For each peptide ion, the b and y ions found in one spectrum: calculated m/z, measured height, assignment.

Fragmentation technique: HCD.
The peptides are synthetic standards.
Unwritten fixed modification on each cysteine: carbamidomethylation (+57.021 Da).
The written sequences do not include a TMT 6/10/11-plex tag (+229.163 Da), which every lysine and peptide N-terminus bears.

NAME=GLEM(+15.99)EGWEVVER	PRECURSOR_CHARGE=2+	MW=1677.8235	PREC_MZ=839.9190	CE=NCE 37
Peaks
175.119;1.00 [y1],
287.192;0.43 [b1],
304.162;0.12 [y2],
400.276;0.38 [b2],
403.230;0.08 [y3],
502.298;0.41 [y4],
529.318;0.53 [b3],
631.341;0.07 [y5],
676.354;0.05 [b4],
805.396;0.05 [b5],
817.420;0.08 [y6],
862.418;0.13 [b6],
874.442;0.45 [y7],
1003.484;0.18 [y8],
1048.497;0.06 [b7],
1177.540;0.08 [b8],
1276.608;0.05 [b9]
$$$$

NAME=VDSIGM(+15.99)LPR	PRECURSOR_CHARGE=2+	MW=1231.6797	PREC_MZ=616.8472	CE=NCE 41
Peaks
175.119;0.37 [y1],
272.172;0.49 [y2],
329.239;0.30 [b1],
351.702;0.08 [y6²⁺],
385.256;0.19 [y3],
444.266;0.71 [b2],
531.298;0.46 [b3],
644.382;0.20 [b4],
701.403;1.00 [b5],
702.397;0.99 [y6],
848.439;0.11 [b6]
$$$$

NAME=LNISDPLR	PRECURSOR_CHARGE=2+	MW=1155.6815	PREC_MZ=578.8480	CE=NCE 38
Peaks
175.119;0.47 [y1],
288.203;0.01 [y2],
343.254;0.11 [b1],
385.256;1.00 [y3],
457.297;0.11 [b2],
570.381;0.04 [b3],
657.413;0.02 [b4],
772.440;0.27 [b5],
814.442;0.01 [y7]
$$$$

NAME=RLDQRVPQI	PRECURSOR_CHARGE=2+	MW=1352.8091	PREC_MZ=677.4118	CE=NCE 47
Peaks
132.102;0.04 [y1],
260.160;0.14 [y2],
357.213;0.61 [y3],
371.724;0.13 [b4²⁺],
386.271;0.45 [b1],
449.775;0.40 [b5²⁺],
456.282;0.09 [y4],
499.355;0.10 [b2],
547.835;0.07 [b7²⁺],
614.382;1.00 [b3],
740.441;0.62 [y6],
742.441;0.35 [b4],
855.468;0.12 [y7]
$$$$

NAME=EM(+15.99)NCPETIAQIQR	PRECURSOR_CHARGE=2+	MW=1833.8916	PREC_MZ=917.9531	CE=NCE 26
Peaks
175.119;0.56 [y1],
303.178;0.19 [y2],
359.213;0.58 [b1],
416.262;0.18 [y3],
506.248;0.17 [b2],
544.320;0.18 [y4],
615.357;0.36 [y5],
620.291;0.21 [b3],
728.441;0.17 [y6],
780.322;0.58 [b4],
829.489;0.50 [y7],
958.532;0.05 [y8],
1006.417;0.28 [b6],
1055.584;1.00 [y9],
1107.465;0.14 [b7],
1215.615;0.30 [y10],
1220.549;0.27 [b8],
1291.586;0.22 [b9],
1329.658;0.28 [y11],
1419.645;0.20 [b10],
1476.693;0.19 [y12],
1532.729;0.19 [b11],
1660.787;0.19 [b12]
$$$$

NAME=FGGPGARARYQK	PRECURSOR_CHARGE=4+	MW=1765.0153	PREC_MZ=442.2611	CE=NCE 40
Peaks
367.216;0.06 [b9³⁺],
376.276;0.31 [y1],
377.239;0.15 [b1],
412.253;0.03 [y4²⁺],
425.921;0.03 [y9³⁺],
434.260;0.35 [b2],
436.751;0.06 [b7²⁺],
444.928;0.02 [y10³⁺],
447.772;0.10 [y5²⁺],
463.935;0.06 [y11³⁺],
472.269;0.02 [b8²⁺],
491.282;1.00 [b3],
504.334;0.11 [y2],
550.320;0.02 [b9²⁺],
561.341;0.02 [y7²⁺],
589.851;0.02 [y8²⁺],
631.851;0.04 [b10²⁺],
645.356;0.11 [b5],
667.398;0.09 [y3],
695.399;0.05 [y11²⁺],
716.393;0.03 [b6]
$$$$

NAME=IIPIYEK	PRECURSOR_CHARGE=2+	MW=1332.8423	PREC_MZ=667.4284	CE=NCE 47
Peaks
343.254;1.00 [b1],
376.276;0.28 [y1],
456.338;0.24 [b2],
505.318;0.11 [y2],
553.391;0.02 [b3],
666.475;0.02 [b4],
668.382;0.19 [y3],
781.466;0.03 [y4],
878.518;0.13 [y5],
991.603;0.01 [y6]
$$$$